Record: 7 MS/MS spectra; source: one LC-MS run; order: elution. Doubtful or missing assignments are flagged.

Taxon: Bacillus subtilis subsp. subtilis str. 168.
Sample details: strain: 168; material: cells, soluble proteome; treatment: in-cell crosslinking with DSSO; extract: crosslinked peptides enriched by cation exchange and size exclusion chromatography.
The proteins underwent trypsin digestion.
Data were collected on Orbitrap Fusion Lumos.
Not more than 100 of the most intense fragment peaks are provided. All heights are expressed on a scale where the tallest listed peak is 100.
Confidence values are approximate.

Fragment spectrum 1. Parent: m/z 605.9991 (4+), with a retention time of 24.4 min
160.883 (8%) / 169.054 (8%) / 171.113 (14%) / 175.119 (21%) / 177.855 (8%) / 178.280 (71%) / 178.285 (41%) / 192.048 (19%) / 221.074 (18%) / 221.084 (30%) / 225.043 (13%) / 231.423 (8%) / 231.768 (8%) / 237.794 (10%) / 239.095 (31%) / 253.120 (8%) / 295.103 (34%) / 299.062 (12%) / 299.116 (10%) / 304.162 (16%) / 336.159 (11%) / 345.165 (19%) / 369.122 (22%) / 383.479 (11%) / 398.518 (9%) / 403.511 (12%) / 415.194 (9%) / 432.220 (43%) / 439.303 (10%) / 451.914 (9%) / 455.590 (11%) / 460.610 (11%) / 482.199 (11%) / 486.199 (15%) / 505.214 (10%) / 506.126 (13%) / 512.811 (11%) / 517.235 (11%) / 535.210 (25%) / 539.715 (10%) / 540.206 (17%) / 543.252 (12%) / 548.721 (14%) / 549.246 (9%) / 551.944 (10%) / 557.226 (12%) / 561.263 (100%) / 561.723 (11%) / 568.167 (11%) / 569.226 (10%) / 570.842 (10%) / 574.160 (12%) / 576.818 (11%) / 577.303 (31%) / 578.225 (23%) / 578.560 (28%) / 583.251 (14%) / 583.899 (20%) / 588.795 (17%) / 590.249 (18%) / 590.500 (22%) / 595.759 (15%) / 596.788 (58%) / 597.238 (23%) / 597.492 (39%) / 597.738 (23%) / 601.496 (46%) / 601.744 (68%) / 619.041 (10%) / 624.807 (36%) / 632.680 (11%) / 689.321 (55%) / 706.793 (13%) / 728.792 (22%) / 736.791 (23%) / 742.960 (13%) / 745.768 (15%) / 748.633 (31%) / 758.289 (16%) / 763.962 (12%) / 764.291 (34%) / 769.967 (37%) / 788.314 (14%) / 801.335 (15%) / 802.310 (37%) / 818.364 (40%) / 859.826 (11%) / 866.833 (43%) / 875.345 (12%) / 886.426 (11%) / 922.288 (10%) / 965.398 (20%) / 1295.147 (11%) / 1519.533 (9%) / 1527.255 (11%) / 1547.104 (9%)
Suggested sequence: not identified

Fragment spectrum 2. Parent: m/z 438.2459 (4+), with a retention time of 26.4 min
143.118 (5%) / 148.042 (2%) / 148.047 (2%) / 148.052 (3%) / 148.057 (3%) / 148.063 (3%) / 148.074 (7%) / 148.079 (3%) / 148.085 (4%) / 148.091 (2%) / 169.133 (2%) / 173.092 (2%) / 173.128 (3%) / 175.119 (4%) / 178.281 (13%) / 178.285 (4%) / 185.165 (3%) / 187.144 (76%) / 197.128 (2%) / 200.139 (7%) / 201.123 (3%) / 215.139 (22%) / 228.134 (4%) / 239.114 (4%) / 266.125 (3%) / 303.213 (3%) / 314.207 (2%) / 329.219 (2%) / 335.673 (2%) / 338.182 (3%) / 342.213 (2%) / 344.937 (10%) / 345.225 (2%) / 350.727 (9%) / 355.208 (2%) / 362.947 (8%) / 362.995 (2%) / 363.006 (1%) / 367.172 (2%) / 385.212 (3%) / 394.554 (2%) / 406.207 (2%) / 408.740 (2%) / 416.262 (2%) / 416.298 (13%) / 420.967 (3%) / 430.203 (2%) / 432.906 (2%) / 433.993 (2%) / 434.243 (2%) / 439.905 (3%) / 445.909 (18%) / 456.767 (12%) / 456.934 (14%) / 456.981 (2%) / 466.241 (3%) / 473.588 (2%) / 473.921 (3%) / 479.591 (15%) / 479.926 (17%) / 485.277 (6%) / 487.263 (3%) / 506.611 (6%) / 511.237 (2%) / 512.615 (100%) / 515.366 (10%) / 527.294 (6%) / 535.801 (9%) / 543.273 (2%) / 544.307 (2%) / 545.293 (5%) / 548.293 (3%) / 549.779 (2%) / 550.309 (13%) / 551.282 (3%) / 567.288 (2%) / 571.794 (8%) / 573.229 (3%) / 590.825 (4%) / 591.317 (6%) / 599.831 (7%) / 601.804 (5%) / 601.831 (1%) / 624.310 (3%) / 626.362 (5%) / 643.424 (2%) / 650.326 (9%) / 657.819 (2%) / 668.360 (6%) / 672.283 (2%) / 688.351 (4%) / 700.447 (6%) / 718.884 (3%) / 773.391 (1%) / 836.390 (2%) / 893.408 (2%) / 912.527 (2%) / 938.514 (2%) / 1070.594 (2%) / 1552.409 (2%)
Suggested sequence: TLVTHQTGPDGQVIKR (99%)
Share of listed intensity explained: 66% | Protein match: Succinate--CoA ligase [ADP-forming] subunit beta (sucC, P80886) | Order taken from the database: P9-D10
Fragment annotation: y1 at 175.119, y2 at 303.213, y3 at 416.298, y4 at 515.366, y5 at 643.424, y6 at 700.447, y6++ at 350.727, y8 at 912.527, y8++ at 456.767, y9++ at 485.277, y10 at 1070.594, y10++ at 535.801, y11++ at 599.831, y12++ at 668.360, y12+++ at 445.909, y13++ at 718.884, y13+++ at 479.591, y14+++ at 512.615, y15+++ at 550.309, b2 at 215.139, b3 at 314.207, y3-NH3++ at 200.139, y6-NH3++ at 342.213, y11-H2O++ at 590.825, y11-NH3++ at 591.317, b2-H2O at 197.128, a2 at 187.144, precursor-NH3++++ at 433.993, internal VT-CO at 173.128, internal VT at 201.123, internal QV at 228.134, internal TH at 239.114, internal HQ at 266.125, internal VTH at 338.182, internal THQ at 367.172, internal VTHQ at 466.241, precursor-NH3++++ iso1 at 434.243, y13+++ iso1 at 479.926

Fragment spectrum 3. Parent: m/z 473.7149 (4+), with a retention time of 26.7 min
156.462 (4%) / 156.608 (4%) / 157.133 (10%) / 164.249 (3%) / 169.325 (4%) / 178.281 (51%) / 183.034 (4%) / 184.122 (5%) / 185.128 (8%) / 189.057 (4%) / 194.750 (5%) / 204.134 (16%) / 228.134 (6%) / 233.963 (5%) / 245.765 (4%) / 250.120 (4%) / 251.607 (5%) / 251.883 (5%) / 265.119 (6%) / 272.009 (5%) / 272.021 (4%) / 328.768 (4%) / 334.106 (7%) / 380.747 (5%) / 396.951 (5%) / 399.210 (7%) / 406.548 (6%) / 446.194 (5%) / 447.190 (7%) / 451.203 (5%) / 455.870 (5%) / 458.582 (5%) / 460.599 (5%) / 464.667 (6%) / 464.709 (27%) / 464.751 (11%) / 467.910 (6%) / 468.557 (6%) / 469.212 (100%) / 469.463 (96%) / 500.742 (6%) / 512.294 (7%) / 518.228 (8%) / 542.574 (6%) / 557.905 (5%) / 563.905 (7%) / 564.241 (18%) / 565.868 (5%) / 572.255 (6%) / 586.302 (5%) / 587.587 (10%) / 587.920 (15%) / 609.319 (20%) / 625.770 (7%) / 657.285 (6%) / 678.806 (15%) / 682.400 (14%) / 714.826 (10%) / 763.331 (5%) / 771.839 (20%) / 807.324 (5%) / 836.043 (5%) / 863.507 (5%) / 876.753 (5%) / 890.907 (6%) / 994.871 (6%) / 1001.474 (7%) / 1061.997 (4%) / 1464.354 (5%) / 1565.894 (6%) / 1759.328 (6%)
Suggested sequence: LAM(+15.99)DAASSEFYNKEDGK (90%)
Share of listed intensity explained: 41% | Protein match: Enolase (eno, P37869) | Order taken from the database: L1-A2, M3-D4, A6-S8, F10-D15, G16-K17
Fragment annotation: y2 at 204.134, y8++ at 500.742, b2 at 185.128, b4 at 447.190, b5 at 518.228, b8 at 763.331, y12-H2O++ at 678.806, y14-H2O++ at 771.839, a2 at 157.133, precursor-H2O++++ at 469.212, precursor-NH3++++ at 469.463, internal AM(+15.99)D at 334.106

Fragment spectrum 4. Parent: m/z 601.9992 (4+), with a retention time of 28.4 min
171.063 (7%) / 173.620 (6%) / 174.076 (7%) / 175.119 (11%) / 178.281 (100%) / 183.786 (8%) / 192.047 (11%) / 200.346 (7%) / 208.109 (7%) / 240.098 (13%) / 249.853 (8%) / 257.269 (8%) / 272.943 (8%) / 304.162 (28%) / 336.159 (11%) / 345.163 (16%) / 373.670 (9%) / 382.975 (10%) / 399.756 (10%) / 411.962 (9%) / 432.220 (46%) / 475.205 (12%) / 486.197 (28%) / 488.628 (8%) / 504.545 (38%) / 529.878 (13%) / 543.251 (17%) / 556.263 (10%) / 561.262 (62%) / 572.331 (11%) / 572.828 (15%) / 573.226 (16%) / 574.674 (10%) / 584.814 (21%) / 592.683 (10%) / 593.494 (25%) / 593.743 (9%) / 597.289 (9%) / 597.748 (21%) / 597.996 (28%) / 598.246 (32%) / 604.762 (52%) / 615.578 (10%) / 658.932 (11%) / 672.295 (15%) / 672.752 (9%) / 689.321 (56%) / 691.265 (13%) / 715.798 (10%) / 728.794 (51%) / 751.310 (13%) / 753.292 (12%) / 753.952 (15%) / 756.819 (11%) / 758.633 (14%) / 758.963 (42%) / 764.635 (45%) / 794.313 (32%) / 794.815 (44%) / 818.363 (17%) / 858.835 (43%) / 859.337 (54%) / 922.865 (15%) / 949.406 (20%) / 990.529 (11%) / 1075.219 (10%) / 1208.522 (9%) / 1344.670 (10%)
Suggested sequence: no confident match

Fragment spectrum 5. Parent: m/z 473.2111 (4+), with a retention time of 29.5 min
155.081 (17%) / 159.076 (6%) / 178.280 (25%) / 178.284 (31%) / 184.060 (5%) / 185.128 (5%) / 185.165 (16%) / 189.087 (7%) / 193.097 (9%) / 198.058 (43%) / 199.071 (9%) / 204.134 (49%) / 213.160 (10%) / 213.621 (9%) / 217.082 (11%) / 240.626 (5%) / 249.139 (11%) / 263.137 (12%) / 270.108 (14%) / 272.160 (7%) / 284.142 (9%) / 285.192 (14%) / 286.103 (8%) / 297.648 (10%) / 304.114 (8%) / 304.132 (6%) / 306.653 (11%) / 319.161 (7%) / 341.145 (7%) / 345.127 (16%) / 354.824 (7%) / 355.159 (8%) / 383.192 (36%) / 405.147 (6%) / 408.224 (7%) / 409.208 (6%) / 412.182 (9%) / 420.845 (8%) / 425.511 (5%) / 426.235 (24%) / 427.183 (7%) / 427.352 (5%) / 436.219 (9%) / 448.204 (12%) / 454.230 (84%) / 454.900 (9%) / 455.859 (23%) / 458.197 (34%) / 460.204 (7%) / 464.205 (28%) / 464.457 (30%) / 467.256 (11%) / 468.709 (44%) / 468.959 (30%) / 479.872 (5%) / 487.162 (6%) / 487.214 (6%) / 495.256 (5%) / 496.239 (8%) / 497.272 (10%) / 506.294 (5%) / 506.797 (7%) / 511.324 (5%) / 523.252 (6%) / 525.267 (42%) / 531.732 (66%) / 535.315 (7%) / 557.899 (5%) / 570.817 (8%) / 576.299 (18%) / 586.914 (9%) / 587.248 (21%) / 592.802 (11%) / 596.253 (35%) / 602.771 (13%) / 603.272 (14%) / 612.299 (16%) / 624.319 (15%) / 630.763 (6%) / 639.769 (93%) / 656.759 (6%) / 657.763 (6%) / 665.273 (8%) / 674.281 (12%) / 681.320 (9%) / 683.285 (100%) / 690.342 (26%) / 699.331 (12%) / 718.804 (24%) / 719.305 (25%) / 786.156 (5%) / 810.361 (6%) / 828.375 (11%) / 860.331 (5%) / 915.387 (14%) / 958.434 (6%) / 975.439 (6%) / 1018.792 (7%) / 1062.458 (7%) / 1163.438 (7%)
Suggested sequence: unknown

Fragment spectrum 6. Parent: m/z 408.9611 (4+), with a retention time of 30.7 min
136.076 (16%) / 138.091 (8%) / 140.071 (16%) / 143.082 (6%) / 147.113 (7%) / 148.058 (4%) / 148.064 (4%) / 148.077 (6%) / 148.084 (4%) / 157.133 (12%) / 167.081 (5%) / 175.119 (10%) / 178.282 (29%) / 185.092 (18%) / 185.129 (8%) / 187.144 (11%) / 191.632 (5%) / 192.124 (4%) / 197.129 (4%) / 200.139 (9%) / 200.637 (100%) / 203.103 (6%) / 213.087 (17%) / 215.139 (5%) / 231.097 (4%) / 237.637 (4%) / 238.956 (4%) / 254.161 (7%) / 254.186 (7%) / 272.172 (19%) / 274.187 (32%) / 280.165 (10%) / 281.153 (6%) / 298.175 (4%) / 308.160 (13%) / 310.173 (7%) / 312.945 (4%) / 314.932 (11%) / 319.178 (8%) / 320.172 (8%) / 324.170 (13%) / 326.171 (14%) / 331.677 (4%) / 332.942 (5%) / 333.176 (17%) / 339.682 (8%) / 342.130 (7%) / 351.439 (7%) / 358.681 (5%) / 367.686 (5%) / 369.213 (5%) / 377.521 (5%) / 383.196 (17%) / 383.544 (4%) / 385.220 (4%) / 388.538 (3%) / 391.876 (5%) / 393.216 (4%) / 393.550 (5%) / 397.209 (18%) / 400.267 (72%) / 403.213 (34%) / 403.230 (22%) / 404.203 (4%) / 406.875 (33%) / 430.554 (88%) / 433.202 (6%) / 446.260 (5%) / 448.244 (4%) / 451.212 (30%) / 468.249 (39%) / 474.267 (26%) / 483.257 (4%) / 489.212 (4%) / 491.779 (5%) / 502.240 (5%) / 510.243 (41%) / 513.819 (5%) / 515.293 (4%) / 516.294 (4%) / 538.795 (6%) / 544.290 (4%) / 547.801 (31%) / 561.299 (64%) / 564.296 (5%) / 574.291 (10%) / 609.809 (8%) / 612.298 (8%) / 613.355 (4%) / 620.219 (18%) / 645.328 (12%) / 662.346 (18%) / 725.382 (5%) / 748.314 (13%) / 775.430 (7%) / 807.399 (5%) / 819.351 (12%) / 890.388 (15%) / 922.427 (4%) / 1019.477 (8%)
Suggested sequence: ETLAAKPDEYDPRK (99%)
Share of listed intensity explained: 48% | Protein match: Probable fructose-bisphosphate aldolase (fbaA, P13243) | Order taken from the database: E1-T2, P12-R13
Fragment annotation: y1 at 147.113, y3 at 400.267, y3++ at 200.637, y4 at 515.293, y5++ at 339.682, y6 at 807.399, y6++ at 404.203, y7 at 922.427, y8 at 1019.477, y8++ at 510.243, y9++ at 574.291, y9+++ at 383.196, y10++ at 609.809, y10+++ at 406.875, y11++ at 645.328, y11+++ at 430.554, y12+++ at 468.249, y12++++ at 351.439, b2 at 231.097, y3-NH3++ at 192.124, b2-H2O at 213.087, b3-H2O at 326.171, b4-H2O at 397.209, a2 at 203.103, internal AA at 143.082, internal LA-CO at 157.133, internal LA at 185.129, internal TL-CO at 187.144, internal TL-H2O at 197.129, internal AK at 200.139, internal TL at 215.139, internal PR at 254.161, internal PDE at 342.130, internal PDEYD at 620.219, imm(Y) at 136.076

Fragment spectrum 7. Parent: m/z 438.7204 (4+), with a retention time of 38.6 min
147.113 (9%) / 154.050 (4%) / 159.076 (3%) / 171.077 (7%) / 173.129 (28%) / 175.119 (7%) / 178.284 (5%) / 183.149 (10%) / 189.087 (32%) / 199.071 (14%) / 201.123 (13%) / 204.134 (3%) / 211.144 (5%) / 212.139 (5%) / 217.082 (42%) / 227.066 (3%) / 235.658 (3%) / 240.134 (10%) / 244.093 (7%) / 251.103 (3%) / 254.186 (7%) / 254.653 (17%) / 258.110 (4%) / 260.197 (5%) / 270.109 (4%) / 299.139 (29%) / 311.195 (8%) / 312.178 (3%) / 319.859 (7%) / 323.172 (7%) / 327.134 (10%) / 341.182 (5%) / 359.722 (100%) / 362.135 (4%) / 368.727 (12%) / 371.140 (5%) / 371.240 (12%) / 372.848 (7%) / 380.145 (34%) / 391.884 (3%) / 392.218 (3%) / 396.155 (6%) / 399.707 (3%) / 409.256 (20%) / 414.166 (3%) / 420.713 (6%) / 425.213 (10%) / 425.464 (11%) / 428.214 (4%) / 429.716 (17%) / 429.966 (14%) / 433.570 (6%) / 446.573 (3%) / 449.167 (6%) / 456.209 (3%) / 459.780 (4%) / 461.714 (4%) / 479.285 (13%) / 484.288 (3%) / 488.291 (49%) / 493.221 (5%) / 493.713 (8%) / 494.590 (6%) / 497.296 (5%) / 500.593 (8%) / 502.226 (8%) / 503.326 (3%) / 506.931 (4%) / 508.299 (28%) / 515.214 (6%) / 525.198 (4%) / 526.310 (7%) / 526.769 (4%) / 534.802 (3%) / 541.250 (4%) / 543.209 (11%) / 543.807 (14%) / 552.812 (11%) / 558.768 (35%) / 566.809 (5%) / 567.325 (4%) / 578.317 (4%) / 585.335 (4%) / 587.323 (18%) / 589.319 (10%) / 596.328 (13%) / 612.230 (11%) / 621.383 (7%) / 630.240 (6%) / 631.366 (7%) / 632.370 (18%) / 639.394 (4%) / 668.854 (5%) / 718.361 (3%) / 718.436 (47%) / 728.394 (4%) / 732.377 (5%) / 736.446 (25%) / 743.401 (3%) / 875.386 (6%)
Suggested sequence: SEYYSEGTVPLHTLR (99%)
Share of listed intensity explained: 61% | Protein match: Small ribosomal subunit protein uS3 (rpsC, P21465) | Order taken from the database: S1-E2, G7-V9, H12-L14
Fragment annotation: y1 at 175.119, y4 at 526.310, y5 at 639.394, y6 at 736.446, y6++ at 368.727, y9++ at 497.296, b2 at 217.082, b3 at 380.145, b4 at 543.209, b5 at 630.240, y3-H2O at 371.240, y4-H2O at 508.299, y4-H2O++ at 254.653, y5-H2O at 621.383, y5-H2O++ at 311.195, y6-H2O at 718.436, y6-H2O++ at 359.722, y7-H2O++ at 409.256, y8-H2O++ at 459.780, y9-H2O++ at 488.291, y10-H2O++ at 552.812, y11-H2O++ at 596.328, b2-H2O at 199.071, b3-H2O at 362.135, b4-H2O at 525.198, b5-H2O at 612.230, a2 at 189.087, a4 at 515.214, internal GT at 159.076, internal TV-CO at 173.129, internal PL-CO at 183.149, internal TV at 201.123, internal PL at 211.144, internal YS at 251.103, internal YY-CO at 299.139, internal YY at 327.134, internal YYS-H2O at 396.155, internal YYS at 414.166